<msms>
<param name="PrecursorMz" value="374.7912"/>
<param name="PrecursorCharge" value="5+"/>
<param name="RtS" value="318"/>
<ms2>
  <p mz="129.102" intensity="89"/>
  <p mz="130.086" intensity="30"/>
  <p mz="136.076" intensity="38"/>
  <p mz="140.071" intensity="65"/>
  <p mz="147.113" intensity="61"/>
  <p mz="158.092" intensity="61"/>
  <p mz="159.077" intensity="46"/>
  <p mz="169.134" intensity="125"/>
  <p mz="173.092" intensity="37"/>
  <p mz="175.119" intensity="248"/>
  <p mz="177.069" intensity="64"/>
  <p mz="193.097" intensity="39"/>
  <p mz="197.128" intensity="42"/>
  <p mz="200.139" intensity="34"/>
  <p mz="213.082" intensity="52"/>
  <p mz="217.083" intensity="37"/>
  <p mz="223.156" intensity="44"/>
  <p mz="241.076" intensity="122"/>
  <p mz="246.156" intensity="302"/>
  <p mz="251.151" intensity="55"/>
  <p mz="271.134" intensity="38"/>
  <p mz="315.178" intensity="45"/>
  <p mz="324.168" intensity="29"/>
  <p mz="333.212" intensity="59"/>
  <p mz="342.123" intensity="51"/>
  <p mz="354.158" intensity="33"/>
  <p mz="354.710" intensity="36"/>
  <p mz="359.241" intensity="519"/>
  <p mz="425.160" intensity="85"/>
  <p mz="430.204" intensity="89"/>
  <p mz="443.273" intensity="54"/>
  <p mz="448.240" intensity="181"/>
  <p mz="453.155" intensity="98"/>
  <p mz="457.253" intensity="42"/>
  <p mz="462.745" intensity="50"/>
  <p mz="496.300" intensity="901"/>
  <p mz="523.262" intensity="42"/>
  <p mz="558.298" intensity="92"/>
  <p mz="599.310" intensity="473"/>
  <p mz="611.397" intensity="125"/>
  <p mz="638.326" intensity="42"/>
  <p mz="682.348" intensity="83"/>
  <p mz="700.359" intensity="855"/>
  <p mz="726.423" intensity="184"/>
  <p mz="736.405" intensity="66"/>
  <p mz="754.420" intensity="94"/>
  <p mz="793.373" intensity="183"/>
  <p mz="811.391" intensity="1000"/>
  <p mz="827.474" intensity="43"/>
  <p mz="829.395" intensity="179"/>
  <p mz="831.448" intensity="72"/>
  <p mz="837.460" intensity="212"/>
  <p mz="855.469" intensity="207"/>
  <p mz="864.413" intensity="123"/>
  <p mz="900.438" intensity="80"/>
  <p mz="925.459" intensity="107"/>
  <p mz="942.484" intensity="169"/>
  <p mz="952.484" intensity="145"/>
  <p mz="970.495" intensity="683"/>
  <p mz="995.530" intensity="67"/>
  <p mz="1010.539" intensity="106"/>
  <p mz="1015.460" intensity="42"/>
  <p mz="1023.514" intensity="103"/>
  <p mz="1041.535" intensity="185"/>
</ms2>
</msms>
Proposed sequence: DGTRKPVTDAETCHLAR [75%]
Fragment assignments: {"158.092": "y1-NH3", "159.077": "int(GT)", "169.134": "int(PV-CO)", "175.119": "y1", "197.128": "int(PV)", "213.082": "int(CH-CO)", "217.083": "int(TD)", "223.156": "int(HL-CO)", "241.076": "int(CH)", "246.156": "y2", "251.151": "int(HL)", "315.178": "int(GTR)", "324.168": "b9 3+", "342.123": "int(TCH)", "354.158": "int(CHL)", "359.241": "y3", "430.204": "b4", "443.273": "int(GTRK)", "496.300": "y4", "558.298": "b5", "599.310": "y5", "638.326": "b6-NH3", "682.348": "y6-H2O", "700.359": "y6", "726.423": "a7", "736.405": "b7-H2O", "754.420": "b7", "811.391": "y7-H2O", "827.474": "a8", "829.395": "y7", "837.460": "b8-H2O", "855.469": "b8", "900.438": "y8", "952.484": "b9-H2O", "970.495": "b9", "1015.460": "y9", "1023.514": "b10-H2O", "1041.535": "b10"}

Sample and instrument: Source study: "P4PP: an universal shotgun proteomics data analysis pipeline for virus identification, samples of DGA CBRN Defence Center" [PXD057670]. A shotgun proteomics data analysis pipeline and database were developed to identify human-infectious virus species from proteomic data. For evaluation, supernatants of Vero cell cultures infected with three Togaviridae (Rio Negro, Sindbis and Pixuna virus) and a negative sample were analysed. Recorded for this sample: strain: Vero; material: cell culture supernatant; extract: SP3 bead-based trypsin digest. Digestion was done with trypsin. Instrument of acquisition: Q Exactive.